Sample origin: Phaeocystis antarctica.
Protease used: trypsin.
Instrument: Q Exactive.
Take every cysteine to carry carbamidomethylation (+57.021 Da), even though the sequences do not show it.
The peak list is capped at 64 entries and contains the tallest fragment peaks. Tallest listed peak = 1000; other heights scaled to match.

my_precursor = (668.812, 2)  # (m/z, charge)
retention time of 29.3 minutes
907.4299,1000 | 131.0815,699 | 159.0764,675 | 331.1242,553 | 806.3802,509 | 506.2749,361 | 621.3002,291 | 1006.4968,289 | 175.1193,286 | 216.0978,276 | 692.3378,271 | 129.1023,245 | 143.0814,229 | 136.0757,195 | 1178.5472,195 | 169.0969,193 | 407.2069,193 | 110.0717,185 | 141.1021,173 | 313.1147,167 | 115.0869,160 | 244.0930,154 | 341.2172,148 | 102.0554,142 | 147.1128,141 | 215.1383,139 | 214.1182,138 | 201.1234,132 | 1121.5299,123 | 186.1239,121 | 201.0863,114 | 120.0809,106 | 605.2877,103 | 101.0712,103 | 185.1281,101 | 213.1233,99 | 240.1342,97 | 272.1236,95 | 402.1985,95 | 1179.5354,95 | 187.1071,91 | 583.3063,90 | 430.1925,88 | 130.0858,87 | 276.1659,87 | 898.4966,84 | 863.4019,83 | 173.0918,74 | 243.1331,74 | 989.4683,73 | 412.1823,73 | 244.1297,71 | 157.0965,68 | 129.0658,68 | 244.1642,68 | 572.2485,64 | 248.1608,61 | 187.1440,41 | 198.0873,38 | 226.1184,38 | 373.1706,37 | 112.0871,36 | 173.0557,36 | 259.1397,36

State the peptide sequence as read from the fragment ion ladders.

With a charge of 2+, the precursor at m/z 668.812 amounts to 1335.609 Da as a neutral molecule.

y-ion ladder, read starting at the C-terminus, from H2O plus a proton (19.018):
y1 175.1193: +156.1015 = R
y2 276.1659: +101.0466 = T
y3 407.2069: +131.0410 = M
y4 506.2749: +99.0680 = V
y5 621.3002: +115.0253 = D
y6 692.3378: +71.0376 = A
y7 806.3802: +114.0424 = N
y8 907.4299: +101.0497 = T
y9 1006.4968: +99.0669 = V
y10 1121.5299: +115.0331 = D
y11 1178.5472: +57.0173 = G
Interval from the last y ion to the full peptide (MH+): 158.07 = perhaps A + S, or G + T (order unknown)

In the b series, reading runs from the N-terminus and begins at a proton (1.007):
b2 159.0764: +158.0691 = perhaps A + S, or G + T (order unknown)
b3 216.0978: +57.0214 = G
b4 331.1242: +115.0264 = D
b5 430.1925: +99.0683 = V

These steps get as far as <gap 158.0691>GDVTNADVMTR, leaving the gaps open.

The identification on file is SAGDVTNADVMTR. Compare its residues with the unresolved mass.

Gap 158.0691 -> SA (158.069)
The whole peptide comes to 1335.609 Da, against 1335.609 measured.

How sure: 99%
Annotated peaks:
907.4299,y8
131.0815,a2
159.0764,b2
331.1242,b4
806.3802,y7
506.2749,y4
621.3002,y5
1006.4968,y9
175.1193,y1
216.0978,b3
692.3378,y6
1178.5472,y11
407.2069,y3
313.1147,b4-H2O
244.0930,internal-AGD
201.1234,internal-VT
1121.5299,y10
101.0712,internal-AG-CO
272.1236,internal-GDV
402.1985,a5
430.1925,b5
276.1659,y2
989.4683,y9-NH3
412.1823,b5-H2O
129.0658,internal-AG
198.0873,b3-H2O
373.1706,internal-GDVT
112.0871,imm R-NH3
173.0557,internal-GD
259.1397,y2-NH3